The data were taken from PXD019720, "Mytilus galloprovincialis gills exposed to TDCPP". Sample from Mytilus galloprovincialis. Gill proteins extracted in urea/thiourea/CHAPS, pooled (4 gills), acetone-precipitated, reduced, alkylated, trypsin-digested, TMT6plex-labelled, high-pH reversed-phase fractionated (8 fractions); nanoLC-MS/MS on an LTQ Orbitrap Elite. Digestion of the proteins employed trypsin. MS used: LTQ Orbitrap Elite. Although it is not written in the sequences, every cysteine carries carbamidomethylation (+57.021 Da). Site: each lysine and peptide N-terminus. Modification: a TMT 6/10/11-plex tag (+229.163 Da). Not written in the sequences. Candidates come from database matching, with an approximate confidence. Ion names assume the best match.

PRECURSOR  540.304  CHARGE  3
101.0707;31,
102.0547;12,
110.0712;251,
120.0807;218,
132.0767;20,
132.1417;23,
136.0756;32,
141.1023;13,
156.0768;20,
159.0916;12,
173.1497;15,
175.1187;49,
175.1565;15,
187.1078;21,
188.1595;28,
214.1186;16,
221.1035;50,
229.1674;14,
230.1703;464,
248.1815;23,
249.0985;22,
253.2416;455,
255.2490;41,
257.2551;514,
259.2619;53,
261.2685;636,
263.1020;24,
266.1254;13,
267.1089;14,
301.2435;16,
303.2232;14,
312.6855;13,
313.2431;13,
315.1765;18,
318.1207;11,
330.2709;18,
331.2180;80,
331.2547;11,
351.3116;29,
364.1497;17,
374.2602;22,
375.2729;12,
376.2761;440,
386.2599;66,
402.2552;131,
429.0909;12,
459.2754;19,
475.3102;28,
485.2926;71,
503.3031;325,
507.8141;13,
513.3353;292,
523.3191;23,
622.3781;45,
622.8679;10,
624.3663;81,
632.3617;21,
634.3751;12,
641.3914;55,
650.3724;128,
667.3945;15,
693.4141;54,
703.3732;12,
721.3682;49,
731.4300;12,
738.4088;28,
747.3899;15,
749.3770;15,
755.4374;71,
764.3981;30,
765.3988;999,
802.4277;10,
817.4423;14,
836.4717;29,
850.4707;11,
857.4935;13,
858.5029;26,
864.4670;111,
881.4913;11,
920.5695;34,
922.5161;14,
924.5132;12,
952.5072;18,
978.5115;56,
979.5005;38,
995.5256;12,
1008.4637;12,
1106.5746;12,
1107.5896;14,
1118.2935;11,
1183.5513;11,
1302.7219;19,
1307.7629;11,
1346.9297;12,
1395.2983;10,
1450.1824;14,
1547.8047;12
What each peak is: 376.2761 y1, 513.3353 y2, 641.3914 y3, 755.4374 y4, 331.2180 b1, 402.2552 b2, 503.3031 b3, 650.3724 b4, 765.3988 b5, 864.4670 b6, 978.5115 b7, 1106.5746 b8, 624.3663 y3-NH3, 312.6855 y3-NH3(2+), 738.4088 y4-NH3, 952.5072 y6-NH3, 485.2926 b3-H2O, 632.3617 b4-H2O, 747.3899 b5-H2O, 303.2232 a1, 374.2602 a2, 475.3102 a3, 622.3781 a4, 836.4717 a6, 214.1186 internal-VN, 263.1020 internal-FD, 266.1254 internal-QH, 364.1497 internal-TFD, 101.0707 imm Q, 110.0712 imm H, 120.0807 imm F, 230.1703 tag ion
Candidates: {"TATFDVNQHK": "firm"}
Mods: only the fixed ones; Formula: C66[13C]8H117N17[15N]2O21; Theoretical neutral mass: 1617.8881 Da; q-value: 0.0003